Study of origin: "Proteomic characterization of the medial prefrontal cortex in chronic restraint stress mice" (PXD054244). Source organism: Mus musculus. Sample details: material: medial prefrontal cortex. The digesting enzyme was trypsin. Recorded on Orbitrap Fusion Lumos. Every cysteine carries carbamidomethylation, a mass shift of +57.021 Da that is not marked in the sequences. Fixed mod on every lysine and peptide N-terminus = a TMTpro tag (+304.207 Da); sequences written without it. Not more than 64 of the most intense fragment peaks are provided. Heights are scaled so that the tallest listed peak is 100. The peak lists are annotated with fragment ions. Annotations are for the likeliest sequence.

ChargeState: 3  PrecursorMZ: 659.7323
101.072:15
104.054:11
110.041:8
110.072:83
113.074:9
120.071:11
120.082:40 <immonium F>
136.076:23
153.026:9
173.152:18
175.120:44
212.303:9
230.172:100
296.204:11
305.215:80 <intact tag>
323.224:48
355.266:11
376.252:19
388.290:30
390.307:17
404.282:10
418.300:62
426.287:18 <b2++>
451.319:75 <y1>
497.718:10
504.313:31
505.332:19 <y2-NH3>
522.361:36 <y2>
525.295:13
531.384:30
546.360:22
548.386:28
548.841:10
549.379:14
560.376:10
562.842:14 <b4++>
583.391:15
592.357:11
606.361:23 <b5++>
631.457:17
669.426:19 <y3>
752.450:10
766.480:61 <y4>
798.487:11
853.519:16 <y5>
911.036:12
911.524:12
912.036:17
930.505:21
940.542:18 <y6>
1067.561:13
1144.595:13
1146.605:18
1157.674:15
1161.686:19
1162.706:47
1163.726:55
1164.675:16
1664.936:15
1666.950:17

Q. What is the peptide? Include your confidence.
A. KNWSSPFAK, probability 0.99

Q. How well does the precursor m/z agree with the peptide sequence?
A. From the calculated m/z, 659.7294, an error of +4.3 ppm follows.

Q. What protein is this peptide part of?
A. Aspartate--tRNA ligase, mitochondrial (Dars2, Q8BIP0), residues 407 to 415.

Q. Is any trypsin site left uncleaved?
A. n = 1; after K1.

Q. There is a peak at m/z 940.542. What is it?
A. At m/z 940.542 the ion is y6, which denotes the last 6 residues (SSPFAK), charge 1+.